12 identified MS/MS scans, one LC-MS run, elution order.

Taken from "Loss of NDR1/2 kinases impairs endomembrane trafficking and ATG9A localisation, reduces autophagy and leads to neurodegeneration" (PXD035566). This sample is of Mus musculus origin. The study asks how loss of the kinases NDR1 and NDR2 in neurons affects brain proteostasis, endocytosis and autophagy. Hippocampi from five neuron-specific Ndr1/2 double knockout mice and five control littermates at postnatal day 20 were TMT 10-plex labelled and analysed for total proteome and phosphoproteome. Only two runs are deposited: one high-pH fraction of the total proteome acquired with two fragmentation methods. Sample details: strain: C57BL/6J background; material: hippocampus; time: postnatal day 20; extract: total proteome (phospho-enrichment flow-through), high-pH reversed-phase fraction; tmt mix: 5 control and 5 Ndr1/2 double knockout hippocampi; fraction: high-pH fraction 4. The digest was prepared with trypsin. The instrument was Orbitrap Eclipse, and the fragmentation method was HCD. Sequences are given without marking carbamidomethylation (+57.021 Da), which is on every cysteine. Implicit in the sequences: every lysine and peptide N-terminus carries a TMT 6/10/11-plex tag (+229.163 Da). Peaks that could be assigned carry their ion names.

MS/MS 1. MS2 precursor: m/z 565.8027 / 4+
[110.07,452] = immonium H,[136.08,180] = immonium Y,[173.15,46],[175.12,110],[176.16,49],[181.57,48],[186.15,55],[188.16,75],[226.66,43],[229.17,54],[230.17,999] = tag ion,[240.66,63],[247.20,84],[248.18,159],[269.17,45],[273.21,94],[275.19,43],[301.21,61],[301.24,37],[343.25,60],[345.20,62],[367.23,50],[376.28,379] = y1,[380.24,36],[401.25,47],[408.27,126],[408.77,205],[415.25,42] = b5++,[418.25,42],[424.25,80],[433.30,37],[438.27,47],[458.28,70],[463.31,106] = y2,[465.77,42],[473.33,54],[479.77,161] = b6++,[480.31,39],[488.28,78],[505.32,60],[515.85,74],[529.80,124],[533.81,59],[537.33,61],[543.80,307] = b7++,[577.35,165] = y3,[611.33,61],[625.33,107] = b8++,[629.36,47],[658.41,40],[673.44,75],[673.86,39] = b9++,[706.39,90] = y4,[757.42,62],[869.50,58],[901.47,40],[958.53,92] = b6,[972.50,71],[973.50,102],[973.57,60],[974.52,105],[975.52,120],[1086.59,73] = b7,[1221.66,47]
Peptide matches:
1) RMQALEQYPAHENSK [99%]
Calculated monoisotopic mass: 2259.1836 Da | Error: -0.8 ppm | Species: Mus musculus

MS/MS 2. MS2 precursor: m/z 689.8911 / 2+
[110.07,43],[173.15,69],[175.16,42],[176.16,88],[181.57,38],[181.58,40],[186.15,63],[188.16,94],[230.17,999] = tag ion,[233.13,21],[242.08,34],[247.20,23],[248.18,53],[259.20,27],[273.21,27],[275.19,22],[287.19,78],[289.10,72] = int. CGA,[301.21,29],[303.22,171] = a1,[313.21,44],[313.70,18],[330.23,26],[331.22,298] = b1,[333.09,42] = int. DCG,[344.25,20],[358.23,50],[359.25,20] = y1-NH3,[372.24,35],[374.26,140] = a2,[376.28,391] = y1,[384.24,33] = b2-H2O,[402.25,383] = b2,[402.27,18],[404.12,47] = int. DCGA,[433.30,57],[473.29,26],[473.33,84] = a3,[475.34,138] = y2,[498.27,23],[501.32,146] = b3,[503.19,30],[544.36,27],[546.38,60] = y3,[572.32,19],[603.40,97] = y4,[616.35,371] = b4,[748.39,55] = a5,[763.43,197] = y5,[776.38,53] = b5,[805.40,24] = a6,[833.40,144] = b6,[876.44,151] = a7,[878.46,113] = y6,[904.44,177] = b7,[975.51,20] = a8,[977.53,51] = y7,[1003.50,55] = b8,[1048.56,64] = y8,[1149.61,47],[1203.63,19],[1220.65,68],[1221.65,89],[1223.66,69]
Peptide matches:
1) TAVDCGAVK [99%]
Calculated monoisotopic mass: 1377.7692 Da | Error: -1.1 ppm | Species: Mus musculus

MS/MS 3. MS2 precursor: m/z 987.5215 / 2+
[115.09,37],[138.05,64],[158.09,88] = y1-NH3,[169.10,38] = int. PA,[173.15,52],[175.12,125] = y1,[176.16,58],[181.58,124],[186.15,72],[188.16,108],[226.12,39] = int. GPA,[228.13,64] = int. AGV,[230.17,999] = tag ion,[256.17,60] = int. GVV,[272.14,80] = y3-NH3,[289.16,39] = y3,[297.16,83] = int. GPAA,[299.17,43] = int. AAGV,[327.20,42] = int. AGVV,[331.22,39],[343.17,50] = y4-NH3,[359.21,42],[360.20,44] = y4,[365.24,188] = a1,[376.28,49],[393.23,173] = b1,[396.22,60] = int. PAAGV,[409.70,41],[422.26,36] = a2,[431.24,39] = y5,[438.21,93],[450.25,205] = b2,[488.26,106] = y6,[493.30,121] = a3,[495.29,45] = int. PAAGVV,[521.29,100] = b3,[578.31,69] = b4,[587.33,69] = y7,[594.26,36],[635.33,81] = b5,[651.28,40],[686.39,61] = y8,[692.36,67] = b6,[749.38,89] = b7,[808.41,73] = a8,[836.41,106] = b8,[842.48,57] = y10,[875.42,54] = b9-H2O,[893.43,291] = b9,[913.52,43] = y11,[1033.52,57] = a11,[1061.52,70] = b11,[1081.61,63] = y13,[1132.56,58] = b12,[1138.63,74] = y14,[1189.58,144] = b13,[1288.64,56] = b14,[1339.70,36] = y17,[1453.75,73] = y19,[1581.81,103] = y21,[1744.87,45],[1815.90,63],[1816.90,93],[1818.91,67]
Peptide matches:
1) YGAGGGGSGPAAGVVVGAAGGR [99%]
Calculated monoisotopic mass: 1973.0282 Da | Error: +0.1 ppm

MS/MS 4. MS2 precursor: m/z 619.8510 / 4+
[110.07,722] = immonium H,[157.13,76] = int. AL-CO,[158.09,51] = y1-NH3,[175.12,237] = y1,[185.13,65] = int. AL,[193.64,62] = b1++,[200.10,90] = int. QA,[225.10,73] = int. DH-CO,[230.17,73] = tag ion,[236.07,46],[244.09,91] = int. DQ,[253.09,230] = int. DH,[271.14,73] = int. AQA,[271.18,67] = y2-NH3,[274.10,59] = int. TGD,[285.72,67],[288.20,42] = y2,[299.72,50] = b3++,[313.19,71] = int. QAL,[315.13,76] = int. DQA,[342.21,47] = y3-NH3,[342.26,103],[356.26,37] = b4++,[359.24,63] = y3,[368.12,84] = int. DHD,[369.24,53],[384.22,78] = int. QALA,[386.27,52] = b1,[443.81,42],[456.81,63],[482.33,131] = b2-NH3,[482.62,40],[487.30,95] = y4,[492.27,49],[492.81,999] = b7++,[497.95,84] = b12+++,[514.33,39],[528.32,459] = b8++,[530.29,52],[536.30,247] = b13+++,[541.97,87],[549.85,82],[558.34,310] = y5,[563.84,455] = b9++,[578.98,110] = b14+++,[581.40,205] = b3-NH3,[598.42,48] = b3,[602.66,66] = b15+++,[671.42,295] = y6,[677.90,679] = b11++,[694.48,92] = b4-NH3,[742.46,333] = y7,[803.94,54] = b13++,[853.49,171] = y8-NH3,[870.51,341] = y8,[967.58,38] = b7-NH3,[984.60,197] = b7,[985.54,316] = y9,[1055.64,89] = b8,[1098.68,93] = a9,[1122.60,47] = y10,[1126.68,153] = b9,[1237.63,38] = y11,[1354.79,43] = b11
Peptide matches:
1) RIVITGDAALDHDQALAQAIR [99%]
Calculated monoisotopic mass: 2475.3761 Da | Error: -0.5 ppm | Species: Mus musculus

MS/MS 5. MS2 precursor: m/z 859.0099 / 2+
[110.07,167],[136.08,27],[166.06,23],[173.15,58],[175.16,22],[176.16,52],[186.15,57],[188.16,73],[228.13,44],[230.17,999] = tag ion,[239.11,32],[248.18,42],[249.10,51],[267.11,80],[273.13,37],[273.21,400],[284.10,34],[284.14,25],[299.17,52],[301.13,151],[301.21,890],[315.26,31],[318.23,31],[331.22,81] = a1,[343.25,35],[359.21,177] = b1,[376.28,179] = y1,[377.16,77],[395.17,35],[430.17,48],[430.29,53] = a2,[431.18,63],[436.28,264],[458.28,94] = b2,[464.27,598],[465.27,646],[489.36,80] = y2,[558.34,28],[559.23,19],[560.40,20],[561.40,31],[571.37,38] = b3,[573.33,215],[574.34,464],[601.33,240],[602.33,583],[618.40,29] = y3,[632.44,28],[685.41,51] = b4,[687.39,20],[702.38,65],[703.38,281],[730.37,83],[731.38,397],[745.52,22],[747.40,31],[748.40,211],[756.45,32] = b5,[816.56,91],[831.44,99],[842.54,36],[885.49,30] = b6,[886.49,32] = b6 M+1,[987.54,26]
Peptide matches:
1) EVLNAETIEIK [90%]
Calculated monoisotopic mass: 1716.0075 Da | Error: -1.3 ppm | Species: Mus musculus

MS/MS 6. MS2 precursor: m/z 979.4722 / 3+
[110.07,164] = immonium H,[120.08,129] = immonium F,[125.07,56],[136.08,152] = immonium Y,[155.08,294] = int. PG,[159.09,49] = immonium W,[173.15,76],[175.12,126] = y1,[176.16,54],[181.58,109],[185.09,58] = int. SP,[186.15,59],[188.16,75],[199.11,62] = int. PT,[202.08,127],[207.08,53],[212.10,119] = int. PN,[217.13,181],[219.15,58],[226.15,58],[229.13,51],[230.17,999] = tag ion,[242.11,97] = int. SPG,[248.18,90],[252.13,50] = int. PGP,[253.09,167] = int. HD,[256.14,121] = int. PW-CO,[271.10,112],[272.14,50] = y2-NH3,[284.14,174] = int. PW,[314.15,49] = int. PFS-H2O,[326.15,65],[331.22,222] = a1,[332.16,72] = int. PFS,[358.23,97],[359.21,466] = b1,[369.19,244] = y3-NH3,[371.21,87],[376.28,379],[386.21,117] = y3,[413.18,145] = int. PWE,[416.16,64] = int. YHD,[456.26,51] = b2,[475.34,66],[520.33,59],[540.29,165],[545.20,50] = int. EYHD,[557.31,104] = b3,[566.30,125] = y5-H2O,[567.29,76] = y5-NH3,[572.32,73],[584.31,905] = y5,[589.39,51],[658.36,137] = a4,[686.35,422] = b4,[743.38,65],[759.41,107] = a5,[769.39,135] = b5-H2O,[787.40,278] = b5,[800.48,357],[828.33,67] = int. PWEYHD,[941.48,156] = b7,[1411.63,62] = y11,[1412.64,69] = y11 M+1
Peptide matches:
1) EPTETPGPFSPGVPWEYHDPTPNR [90%]
Calculated monoisotopic mass: 2935.3980 Da | Error: -1.1 ppm | Species: Mus musculus

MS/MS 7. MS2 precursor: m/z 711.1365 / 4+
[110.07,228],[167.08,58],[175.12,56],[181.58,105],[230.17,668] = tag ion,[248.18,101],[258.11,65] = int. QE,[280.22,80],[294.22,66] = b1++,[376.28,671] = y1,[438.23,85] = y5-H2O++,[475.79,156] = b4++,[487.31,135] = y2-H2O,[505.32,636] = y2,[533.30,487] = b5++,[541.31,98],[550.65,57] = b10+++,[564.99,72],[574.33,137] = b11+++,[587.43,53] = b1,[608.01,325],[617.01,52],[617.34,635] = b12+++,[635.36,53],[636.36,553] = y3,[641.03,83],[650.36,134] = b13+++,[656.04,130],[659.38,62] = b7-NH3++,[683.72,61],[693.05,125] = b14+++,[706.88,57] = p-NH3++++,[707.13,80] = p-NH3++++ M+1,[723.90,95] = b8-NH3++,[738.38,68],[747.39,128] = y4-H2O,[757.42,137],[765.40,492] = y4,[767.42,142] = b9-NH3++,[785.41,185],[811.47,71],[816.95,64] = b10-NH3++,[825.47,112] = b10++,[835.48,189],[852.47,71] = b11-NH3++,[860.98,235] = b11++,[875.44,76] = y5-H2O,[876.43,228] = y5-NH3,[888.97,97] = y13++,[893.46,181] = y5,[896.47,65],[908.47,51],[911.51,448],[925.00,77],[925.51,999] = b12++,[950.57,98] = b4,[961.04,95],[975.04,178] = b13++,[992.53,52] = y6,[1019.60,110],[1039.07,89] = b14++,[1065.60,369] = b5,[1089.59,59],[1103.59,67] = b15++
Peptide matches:
1) KFTDDLRESVAEVQEMEK [99%]
Calculated monoisotopic mass: 2840.5198 Da | Error: -1.0 ppm | Species: Mus musculus

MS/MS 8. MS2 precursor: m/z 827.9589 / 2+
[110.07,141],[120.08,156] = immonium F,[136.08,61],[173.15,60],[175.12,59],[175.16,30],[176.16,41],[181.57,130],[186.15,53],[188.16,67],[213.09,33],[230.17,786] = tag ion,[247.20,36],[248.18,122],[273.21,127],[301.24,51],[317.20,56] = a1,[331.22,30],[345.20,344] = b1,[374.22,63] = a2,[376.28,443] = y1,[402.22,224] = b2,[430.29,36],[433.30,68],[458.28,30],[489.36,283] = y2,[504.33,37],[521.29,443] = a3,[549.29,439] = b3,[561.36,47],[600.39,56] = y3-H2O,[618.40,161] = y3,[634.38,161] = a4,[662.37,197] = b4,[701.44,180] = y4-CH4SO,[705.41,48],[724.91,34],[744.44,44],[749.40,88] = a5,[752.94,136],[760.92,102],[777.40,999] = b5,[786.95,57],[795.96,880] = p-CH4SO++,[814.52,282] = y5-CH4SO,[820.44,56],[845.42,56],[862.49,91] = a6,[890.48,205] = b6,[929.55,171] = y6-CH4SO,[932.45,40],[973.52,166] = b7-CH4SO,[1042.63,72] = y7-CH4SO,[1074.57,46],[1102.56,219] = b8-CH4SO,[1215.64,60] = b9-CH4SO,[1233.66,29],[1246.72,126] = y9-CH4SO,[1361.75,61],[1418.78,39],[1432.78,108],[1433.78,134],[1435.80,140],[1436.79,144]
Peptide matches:
1) DGFIDLM(ox)ELK [99%]
Calculated monoisotopic mass: 1653.9053 Da | Error: -1.3 ppm

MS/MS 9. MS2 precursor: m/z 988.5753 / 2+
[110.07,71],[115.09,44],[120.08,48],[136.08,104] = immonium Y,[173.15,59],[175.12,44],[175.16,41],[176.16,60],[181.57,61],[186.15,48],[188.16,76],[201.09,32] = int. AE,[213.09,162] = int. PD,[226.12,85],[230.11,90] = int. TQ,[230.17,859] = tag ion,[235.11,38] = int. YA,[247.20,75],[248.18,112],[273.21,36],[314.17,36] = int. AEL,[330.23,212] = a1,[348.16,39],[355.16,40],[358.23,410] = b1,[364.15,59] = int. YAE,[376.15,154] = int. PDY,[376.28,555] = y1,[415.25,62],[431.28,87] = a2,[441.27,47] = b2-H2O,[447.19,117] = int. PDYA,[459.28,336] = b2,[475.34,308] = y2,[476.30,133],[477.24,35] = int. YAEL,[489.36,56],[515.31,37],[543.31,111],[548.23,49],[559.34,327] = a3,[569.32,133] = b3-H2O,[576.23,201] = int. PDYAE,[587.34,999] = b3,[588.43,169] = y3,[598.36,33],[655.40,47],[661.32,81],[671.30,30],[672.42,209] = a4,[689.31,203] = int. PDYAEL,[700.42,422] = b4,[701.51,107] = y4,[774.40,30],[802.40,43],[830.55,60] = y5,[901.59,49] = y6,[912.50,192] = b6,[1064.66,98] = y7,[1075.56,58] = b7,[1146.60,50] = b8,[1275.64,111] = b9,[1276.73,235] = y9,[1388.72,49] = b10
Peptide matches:
1) QTQIPDYAELIVK [99%]
Calculated monoisotopic mass: 1975.1396 Da | Error: -1.8 ppm | Species: Mus musculus

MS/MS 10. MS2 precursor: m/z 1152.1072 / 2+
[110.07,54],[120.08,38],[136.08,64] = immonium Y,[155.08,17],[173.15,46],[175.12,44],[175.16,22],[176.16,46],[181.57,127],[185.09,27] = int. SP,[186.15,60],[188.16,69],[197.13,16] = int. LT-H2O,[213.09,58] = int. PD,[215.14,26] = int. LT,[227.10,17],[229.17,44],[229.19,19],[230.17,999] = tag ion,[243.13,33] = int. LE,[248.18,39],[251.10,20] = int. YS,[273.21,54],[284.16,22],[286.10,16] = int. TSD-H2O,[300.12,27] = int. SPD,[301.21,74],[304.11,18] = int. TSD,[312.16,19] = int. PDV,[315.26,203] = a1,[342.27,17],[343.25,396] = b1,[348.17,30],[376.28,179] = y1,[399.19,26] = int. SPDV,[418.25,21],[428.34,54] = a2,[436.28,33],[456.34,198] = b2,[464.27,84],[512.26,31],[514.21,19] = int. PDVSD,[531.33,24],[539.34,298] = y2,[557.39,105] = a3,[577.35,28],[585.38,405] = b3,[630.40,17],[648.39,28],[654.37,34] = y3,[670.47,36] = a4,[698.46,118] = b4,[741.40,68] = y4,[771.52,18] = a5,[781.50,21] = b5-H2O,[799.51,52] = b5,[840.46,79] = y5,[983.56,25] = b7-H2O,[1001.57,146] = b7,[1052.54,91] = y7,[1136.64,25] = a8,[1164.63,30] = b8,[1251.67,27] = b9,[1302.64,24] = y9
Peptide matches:
1) LLELTSDYSPDVSDYK [99%]
Calculated monoisotopic mass: 2302.1986 Da | Error: +0.5 ppm | Species: Mus musculus

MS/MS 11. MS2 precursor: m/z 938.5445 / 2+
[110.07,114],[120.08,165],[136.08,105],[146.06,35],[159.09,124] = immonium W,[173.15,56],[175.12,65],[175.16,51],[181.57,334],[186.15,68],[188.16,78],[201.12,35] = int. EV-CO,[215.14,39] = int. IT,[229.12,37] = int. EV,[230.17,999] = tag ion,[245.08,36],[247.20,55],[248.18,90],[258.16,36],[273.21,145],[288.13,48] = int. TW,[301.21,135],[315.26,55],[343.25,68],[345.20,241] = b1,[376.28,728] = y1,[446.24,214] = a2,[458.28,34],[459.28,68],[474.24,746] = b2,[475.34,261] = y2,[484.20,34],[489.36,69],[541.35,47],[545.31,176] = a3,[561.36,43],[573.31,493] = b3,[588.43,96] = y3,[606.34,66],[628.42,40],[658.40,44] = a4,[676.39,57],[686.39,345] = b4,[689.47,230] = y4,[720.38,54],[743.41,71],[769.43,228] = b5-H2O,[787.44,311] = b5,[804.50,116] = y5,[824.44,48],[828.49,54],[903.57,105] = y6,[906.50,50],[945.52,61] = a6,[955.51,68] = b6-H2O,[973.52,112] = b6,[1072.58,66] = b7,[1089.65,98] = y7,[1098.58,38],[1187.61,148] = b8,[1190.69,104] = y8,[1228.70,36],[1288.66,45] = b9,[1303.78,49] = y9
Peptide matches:
1) DEVITWVDTIVK [99%]
Calculated monoisotopic mass: 1875.0759 Da | Error: -0.8 ppm | Species: Mus musculus

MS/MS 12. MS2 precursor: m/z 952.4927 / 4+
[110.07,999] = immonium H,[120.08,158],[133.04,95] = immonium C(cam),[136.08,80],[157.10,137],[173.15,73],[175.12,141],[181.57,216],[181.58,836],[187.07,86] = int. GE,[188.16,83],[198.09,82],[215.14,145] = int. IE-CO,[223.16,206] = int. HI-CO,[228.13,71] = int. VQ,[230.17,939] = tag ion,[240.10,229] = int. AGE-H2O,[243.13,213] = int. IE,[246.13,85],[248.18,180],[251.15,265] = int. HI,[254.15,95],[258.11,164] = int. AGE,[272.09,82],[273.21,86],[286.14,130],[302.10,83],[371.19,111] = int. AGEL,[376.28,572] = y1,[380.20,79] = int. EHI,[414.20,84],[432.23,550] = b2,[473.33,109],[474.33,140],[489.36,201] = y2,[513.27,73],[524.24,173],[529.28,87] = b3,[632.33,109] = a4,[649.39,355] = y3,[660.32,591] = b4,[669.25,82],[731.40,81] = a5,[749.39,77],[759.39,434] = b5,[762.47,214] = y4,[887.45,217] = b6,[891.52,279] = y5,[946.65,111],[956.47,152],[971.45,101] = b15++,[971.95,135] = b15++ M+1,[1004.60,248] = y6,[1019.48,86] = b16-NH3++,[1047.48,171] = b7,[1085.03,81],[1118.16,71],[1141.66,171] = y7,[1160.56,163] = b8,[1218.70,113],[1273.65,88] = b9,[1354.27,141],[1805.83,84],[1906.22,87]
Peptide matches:
1) SDPMVQCIIEESGEHIIAGAGELHLEICLK [99%]
Calculated monoisotopic mass: 3805.9458 Da | Error: -1.1 ppm | Species: Mus musculus